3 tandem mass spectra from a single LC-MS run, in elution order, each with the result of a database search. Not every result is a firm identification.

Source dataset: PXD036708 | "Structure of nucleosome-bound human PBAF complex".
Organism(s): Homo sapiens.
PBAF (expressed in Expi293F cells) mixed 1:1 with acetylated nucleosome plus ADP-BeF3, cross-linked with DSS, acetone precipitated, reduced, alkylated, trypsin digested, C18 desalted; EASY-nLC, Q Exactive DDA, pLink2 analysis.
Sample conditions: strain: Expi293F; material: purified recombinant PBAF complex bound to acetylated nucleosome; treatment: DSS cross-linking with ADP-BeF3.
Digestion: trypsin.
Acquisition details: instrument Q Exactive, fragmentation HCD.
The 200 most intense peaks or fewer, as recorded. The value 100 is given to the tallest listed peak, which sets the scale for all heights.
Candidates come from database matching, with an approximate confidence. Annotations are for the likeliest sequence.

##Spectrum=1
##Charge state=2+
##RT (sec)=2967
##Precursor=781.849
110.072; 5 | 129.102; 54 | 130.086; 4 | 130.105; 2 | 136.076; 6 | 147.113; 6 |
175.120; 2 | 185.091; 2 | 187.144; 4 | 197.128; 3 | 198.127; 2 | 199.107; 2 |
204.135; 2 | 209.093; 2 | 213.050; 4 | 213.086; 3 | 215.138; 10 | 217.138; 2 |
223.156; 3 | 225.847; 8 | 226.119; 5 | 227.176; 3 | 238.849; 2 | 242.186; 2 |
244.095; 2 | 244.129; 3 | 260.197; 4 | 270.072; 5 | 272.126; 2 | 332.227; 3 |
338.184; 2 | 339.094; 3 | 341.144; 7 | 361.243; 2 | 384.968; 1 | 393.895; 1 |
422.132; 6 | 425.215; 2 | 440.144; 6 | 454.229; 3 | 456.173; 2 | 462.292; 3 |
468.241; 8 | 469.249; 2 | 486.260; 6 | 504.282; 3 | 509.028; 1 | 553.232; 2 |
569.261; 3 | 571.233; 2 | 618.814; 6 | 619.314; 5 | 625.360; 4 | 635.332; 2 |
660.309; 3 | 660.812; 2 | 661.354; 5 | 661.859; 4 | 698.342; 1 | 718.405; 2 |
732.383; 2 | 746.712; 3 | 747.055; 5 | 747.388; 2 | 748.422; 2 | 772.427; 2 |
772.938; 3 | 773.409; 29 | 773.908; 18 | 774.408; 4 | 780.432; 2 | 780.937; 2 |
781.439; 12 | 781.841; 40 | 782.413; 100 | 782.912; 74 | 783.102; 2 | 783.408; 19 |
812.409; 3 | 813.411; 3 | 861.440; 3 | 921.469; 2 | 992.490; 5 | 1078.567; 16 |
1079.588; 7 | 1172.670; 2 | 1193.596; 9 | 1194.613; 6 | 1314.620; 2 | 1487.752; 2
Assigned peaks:
147.113 y(1)
204.135 y(2)
332.227 y(3)
504.282 y(5)
732.383 y(7)
861.440 y(8)
992.490 y(9)
213.050 b(2)
270.072 b(3)
571.233 b(6)
129.102 y(1)-H2O
130.086 y(1)-NH3
486.260 y(5)-H2O
339.094 b(4)-H2O
440.144 b(5)-H2O
553.232 b(6)-H2O
130.105 y(1)-H2O iso1
Likeliest peptide: D[Dehydrated]DGSTLMEIDGDKGK [uncertain] or DD[Dehydrated]GSTLMEIDGDKGK [uncertain]
Neutral mass: 1561.683 Da

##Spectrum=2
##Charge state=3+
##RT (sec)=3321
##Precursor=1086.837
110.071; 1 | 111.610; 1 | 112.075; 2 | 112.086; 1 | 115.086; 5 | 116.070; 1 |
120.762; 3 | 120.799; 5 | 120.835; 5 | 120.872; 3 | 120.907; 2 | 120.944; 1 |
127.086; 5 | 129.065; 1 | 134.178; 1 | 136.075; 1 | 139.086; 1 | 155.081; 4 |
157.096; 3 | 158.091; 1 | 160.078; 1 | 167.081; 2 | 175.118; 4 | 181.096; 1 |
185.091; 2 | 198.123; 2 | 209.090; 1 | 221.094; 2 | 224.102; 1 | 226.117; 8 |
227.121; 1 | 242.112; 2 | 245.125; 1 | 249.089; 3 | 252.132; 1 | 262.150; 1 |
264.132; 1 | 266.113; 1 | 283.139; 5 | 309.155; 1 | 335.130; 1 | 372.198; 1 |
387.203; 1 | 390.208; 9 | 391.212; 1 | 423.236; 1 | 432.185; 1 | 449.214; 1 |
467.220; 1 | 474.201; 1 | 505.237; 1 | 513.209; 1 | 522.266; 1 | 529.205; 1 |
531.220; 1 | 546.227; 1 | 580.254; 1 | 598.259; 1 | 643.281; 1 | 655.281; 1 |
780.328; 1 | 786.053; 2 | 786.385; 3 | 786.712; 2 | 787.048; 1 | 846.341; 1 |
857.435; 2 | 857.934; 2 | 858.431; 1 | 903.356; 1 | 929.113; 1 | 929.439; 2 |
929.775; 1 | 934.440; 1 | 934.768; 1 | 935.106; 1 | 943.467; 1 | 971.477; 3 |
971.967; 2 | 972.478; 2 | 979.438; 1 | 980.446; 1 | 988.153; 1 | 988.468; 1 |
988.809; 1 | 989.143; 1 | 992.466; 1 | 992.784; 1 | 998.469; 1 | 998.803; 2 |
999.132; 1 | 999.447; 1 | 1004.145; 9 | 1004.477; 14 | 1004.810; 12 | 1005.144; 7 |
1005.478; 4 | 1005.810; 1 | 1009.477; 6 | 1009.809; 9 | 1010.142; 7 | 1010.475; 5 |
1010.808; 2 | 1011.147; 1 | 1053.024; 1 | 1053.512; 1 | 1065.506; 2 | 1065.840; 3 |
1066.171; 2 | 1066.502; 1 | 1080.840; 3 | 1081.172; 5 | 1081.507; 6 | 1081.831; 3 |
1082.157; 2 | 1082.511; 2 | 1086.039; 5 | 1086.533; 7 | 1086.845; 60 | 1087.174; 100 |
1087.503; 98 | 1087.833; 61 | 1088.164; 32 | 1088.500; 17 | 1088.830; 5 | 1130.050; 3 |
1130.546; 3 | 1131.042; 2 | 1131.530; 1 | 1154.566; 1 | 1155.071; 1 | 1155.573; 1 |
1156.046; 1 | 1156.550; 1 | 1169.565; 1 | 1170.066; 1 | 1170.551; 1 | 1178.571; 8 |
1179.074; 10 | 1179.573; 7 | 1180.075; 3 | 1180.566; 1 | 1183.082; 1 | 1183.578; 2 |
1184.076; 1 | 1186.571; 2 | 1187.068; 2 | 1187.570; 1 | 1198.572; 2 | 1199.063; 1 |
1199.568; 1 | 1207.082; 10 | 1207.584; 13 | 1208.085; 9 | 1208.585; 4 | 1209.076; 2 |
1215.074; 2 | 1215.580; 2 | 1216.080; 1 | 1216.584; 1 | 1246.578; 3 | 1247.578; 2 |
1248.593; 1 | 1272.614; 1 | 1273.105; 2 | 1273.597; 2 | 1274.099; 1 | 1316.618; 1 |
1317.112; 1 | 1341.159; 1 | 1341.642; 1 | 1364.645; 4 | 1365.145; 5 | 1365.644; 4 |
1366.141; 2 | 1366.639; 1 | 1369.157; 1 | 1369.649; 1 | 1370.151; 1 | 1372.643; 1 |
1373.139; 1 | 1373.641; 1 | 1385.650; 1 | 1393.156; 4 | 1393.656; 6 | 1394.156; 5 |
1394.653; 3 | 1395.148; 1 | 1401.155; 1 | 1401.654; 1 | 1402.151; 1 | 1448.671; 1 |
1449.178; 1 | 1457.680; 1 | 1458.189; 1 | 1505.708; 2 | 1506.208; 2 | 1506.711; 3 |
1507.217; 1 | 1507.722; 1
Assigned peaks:
175.118 y(1)
262.150 y(2)
390.208 y(3)
505.237 y(4)
780.328 y(7)
1246.578 y(12)
857.435 y(16)²⁺
971.477 y(19)²⁺
1130.050 y(22)²⁺
1178.571 y(23)²⁺
1207.082 y(24)²⁺
1364.645 y(27)²⁺
1393.156 y(28)²⁺
1505.708 y(30)²⁺
1004.145 y(30)³⁺
249.089 b(2)
474.201 b(4)
531.220 b(5)
846.341 b(8)
158.091 y(1)-NH3
245.125 y(2)-NH3
372.198 y(3)-H2O
1169.565 y(23)-H2O²⁺
1198.572 y(24)-NH3²⁺
1448.671 y(29)-NH3²⁺
185.091 b(2)-CH4SO
467.220 b(5)-CH4SO
513.209 b(5)-H2O
221.094 a(2)
1065.506 parent-CH4SO³⁺
1080.840 parent-H2O³⁺
224.102 internal GPS-H2O
242.112 internal GPS
252.132 internal GPP
283.139 internal PQG
309.155 internal GPPG
432.185 internal PGYGG
546.227 internal PGYGGN
598.259 internal PQGPSM
112.086 imm(R-NH3)
136.075 imm(Y)
391.212 y(3) iso1
857.934 y(16)²⁺ iso1
858.431 y(16)²⁺ iso2
1004.477 y(30)³⁺ iso1
1004.810 y(30)³⁺ iso2
1005.144 y(30)³⁺ iso3
1065.840 parent-CH4SO³⁺ iso1
1066.171 parent-CH4SO³⁺ iso2
1066.502 parent-CH4SO³⁺ iso3
1081.172 parent-H2O³⁺ iso1
1081.507 parent-H2O³⁺ iso2
1130.546 y(22)²⁺ iso1
1131.042 y(22)²⁺ iso2
1170.066 y(23)-H2O²⁺ iso1
1179.074 y(23)²⁺ iso1
1179.573 y(23)²⁺ iso2
1180.075 y(23)²⁺ iso3
1199.063 y(24)-NH3²⁺ iso1
1199.568 y(24)-NH3²⁺ iso2
1207.584 y(24)²⁺ iso1
1208.085 y(24)²⁺ iso2
1208.585 y(24)²⁺ iso3
1247.578 y(12) iso1
1365.145 y(27)²⁺ iso1
1365.644 y(27)²⁺ iso2
1366.141 y(27)²⁺ iso3
1393.656 y(28)²⁺ iso1
1394.156 y(28)²⁺ iso2
1394.653 y(28)²⁺ iso3
1449.178 y(29)-NH3²⁺ iso1
1506.208 y(30)²⁺ iso1
1506.711 y(30)²⁺ iso2
1507.217 y(30)²⁺ iso3
Likeliest peptide: M[Oxidation]TPQGPSMGPPGYGGNPSVR[Dimethyl]PGLAQSGMDQSR [outside chance]
Neutral mass: 3257.489 Da

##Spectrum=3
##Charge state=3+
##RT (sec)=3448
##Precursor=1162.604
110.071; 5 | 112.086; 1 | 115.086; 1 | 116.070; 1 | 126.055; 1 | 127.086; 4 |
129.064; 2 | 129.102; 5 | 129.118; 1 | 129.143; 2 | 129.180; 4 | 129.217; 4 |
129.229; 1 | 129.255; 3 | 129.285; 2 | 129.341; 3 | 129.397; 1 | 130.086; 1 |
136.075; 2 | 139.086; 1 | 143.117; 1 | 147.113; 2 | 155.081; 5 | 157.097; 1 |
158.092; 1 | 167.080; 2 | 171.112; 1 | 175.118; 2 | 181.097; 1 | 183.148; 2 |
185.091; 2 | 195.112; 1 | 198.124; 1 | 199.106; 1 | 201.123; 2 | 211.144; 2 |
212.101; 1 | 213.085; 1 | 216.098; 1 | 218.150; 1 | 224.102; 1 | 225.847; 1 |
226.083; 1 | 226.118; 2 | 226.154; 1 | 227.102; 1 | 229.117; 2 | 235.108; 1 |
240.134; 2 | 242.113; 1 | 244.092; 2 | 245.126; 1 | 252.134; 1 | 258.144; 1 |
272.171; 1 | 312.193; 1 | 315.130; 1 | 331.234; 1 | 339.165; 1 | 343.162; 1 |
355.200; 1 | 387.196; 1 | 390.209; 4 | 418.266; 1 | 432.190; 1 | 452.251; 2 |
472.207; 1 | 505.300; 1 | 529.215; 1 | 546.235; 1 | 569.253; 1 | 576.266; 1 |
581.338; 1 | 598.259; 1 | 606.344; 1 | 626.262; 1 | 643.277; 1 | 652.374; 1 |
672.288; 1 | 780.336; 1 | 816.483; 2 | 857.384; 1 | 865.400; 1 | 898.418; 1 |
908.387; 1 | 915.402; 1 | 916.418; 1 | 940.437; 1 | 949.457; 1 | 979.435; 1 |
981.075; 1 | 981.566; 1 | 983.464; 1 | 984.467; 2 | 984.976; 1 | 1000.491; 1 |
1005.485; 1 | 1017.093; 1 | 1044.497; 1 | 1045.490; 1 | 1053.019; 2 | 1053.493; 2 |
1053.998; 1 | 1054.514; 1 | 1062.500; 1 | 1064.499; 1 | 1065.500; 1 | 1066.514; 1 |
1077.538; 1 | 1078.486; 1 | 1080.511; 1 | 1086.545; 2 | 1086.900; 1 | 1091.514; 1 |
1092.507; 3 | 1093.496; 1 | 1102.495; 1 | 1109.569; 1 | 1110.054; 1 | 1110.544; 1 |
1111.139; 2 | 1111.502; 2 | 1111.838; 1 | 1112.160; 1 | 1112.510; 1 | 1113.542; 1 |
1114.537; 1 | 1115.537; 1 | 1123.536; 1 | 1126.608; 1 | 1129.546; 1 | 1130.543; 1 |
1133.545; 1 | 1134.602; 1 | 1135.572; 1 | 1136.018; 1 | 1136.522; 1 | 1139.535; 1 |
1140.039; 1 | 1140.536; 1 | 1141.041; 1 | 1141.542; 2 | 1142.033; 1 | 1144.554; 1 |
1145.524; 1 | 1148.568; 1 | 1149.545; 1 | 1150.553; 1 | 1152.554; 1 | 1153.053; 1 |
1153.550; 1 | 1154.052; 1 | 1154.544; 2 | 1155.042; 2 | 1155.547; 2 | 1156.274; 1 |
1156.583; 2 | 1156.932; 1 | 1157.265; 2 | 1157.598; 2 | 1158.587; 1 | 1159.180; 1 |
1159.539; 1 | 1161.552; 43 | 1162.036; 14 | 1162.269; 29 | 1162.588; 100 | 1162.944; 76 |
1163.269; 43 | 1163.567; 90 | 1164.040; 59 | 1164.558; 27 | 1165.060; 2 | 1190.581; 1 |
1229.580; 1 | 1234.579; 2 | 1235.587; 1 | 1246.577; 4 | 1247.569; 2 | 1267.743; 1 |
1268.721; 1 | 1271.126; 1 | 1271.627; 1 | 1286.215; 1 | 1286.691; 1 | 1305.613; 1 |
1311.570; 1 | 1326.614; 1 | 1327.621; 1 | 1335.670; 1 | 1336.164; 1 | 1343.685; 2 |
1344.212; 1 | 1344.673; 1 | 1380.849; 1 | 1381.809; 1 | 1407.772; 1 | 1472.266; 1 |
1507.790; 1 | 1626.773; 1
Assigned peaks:
147.113 y(1)
218.150 y(2)
331.234 y(3)
418.266 y(4)
505.300 y(5)
606.344 y(6)
816.483 y(8)
1267.743 y(12)
981.075 y(18)²⁺
229.117 b(2)
343.162 b(3)
472.207 b(4)
672.288 b(6)
915.402 b(8)
1053.019 b(18)²⁺
1109.569 b(19)²⁺
1271.126 b(22)²⁺
129.102 y(1)-H2O
130.086 y(1)-NH3
1139.535 b(10)-NH3
1044.497 b(18)-NH3²⁺
1149.545 b(20)-NH3²⁺
201.123 a(2)
1156.274 parent-H2O³⁺
1156.583 parent-NH3³⁺
1162.269 parent³⁺
110.071 imm(H)
112.086 imm(R-NH3)
1140.536 b(10)-NH3 iso1
1141.542 b(10)-NH3 iso2
1271.627 b(22)²⁺ iso1
Likeliest peptide: VENEAEKDLQC[Carbamidomethyl]HAPVRLDLPPEKPLTSSLAK as its M+1 isotope [probable]
Chemical formula: C151H250N42O50S; Neutral mass: 3484.790 Da (M+1 peak)